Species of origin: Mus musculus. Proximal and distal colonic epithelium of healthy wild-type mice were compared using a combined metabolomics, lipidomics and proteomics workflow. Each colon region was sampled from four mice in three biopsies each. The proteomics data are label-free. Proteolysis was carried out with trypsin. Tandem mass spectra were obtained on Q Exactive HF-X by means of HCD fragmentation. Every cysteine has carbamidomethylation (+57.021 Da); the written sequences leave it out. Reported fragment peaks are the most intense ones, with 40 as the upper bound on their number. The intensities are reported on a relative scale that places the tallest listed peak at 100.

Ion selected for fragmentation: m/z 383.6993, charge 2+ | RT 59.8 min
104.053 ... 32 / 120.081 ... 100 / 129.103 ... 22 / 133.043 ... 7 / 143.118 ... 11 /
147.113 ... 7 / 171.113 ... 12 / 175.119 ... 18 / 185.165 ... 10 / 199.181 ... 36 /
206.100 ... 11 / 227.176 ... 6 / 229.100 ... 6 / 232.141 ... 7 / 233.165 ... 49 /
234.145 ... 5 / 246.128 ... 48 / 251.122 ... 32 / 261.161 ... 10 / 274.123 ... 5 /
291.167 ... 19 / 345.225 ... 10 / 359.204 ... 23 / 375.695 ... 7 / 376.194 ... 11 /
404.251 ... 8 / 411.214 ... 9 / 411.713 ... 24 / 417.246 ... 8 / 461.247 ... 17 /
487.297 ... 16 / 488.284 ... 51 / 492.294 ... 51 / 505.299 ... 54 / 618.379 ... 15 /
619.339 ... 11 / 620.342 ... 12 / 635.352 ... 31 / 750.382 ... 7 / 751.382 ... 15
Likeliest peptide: MFAAAQK - 0.99
Formula: C34H55N9O9S; Theoretical neutral mass: 765.3843 Da; Precursor error: -0.4 ppm; Intensity explained: 34%; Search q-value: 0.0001; Protein: Midasin (Mdn1, A2ANY6); Residues: 5466-5472; Species: Mus musculus; Residues whose order the peaks leave open: A4-Q6
Interpreted peaks:
104.053,imm M
120.081,imm F
129.103,y1-H2O
147.113,y1
251.122,a2
417.246,y4
488.284,y5
635.352,y6